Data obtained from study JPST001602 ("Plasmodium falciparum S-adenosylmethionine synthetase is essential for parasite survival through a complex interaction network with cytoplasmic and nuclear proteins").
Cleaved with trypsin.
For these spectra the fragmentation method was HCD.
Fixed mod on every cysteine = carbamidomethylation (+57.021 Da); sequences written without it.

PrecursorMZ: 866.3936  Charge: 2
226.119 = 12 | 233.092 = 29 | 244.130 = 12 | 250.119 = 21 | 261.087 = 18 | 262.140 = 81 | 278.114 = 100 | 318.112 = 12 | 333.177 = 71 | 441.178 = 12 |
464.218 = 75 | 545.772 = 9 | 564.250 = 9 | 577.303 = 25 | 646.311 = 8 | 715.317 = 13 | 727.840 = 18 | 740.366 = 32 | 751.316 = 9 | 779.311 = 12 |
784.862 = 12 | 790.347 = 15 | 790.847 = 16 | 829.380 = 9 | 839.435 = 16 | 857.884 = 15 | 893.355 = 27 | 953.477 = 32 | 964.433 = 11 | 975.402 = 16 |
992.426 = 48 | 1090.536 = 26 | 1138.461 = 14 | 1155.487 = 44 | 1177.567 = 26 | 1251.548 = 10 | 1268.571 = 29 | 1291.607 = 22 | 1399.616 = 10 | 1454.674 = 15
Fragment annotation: y2 262.14; y3 333.18; y4 464.22; y5 577.30; y6 740.37; y7 839.44; y8 953.48; y9 1090.54; y9 2+ 545.77; y10 1177.57; y11 1291.61; y11 2+ 646.31; y12 1454.67; y12 2+ 727.84; y13 2+ 784.86; b2 278.11; b3 441.18; b6 779.31; b7 893.36; b8 992.43; b9 1155.49; b10 1268.57; b11 1399.62; y2-H2O 244.13; b2-NH3 261.09; b8-NH3 975.40; b9-NH3 1138.46; b10-NH3 1251.55; a2 250.12; a6 751.32; a8 964.43; prec-NH3 2+ 857.88; internal-MAD 318.11
Candidates, best first:
* YNYNSHNVYIMADK (very high)
Modified residues: none
Monoisotopic mass: 1730.7723 Da
Precursor mass error: +0.2 ppm
Share of listed intensity explained: 90%
Backbone bonds with an ion: 12 of 13
Measured neutral mass: 1730.773 Da